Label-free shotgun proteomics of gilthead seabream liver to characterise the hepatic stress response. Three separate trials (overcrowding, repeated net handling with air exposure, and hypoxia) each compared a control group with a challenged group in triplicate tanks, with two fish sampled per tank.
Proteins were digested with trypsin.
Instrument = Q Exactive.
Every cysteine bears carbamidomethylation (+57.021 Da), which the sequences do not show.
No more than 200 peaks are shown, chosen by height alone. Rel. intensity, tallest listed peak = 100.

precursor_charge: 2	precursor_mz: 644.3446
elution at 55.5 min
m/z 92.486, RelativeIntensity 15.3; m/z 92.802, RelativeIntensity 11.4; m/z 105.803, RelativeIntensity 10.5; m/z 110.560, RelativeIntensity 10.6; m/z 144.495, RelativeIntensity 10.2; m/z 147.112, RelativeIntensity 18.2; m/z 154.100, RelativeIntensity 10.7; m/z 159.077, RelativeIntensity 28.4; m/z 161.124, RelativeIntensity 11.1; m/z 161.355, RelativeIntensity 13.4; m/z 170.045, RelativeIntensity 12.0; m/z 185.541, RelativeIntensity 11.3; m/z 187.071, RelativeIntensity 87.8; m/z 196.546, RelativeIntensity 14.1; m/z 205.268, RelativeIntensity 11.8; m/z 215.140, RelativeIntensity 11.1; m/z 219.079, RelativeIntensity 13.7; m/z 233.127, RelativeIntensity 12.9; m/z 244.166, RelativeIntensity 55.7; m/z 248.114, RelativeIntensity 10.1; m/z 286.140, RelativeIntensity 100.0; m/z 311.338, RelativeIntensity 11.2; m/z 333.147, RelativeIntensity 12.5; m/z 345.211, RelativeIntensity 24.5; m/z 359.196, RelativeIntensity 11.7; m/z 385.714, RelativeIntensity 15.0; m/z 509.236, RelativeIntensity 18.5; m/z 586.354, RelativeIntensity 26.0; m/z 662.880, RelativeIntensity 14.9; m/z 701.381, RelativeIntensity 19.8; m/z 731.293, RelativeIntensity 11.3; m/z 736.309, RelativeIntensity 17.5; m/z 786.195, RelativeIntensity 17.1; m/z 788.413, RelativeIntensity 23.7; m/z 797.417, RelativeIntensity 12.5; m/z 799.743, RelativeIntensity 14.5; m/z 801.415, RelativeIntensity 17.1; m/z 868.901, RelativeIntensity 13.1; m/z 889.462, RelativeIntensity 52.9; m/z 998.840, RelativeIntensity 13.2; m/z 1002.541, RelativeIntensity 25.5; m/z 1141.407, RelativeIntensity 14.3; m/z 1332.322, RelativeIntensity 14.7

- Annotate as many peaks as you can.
  147.112 y(1) +K | 244.166 y(2) +P | 345.211 y(3) +T | 586.354 y(6) +GAL | 701.381 y(7) +N[Deamidated] | 788.413 y(8) +S | 889.462 y(9) +T | 1002.541 y(10) +I | 187.071 b(2) +DA | 286.140 b(3) +V | 159.077 a(2) | 215.140 internal-IT

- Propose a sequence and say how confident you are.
  DAVITSN[Deamidated]GALTPK
Conf.: near certain, 99%

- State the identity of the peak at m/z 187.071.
  The ion b(2) gives the peak at m/z 187.071; it corresponds to the first 2 residues (DA), charge 1+.

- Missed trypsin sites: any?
  Missed sites: 0.